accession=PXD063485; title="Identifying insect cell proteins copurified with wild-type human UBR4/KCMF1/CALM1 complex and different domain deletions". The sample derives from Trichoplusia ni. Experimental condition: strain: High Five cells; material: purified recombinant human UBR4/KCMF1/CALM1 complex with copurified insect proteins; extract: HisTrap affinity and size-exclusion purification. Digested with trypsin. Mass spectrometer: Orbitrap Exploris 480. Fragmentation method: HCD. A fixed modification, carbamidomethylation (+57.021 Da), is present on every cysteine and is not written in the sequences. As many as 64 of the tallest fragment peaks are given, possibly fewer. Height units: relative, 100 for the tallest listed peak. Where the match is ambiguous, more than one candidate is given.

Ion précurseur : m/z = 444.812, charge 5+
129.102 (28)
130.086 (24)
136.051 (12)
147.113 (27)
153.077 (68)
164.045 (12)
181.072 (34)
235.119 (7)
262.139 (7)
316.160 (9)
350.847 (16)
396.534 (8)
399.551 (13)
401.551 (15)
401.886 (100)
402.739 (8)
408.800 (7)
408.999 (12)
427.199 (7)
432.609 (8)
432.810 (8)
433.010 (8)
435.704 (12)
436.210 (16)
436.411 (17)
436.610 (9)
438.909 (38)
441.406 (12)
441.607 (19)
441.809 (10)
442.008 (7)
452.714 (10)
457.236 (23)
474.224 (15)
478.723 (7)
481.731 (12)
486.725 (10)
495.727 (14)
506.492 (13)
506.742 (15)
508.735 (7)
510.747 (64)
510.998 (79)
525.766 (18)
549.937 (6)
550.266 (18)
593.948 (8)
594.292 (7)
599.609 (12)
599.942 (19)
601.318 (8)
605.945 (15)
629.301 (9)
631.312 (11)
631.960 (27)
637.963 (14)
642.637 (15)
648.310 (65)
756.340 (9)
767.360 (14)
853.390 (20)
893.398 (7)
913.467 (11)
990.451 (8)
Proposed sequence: [+43.0058]-HPGGRGNAGGEHHHRINMDK, probability 0.30
Neutral mass: 2219.024 Da
What each peak is: 153.077: a1, 648.310: y18(3+), 181.072: b1, 129.102: y1-H2O, 147.113: y1, 130.086: y1-NH3, 457.236: y7(2+), 441.607: precursor-NH3(5+)+i, 525.766: y8(2+), 350.847: y8(3+), 441.406: precursor-NH3(5+), 408.999: y19(5+)+i, 913.467: y7, 441.809: precursor-NH3(5+)+2i, 452.714: b10(2+), 629.301: y17(3+), 396.534: y9(3+), 594.292: y9(2+), 408.800: y19(5+), 262.139: y2, 442.008: precursor-NH3(5+)+3i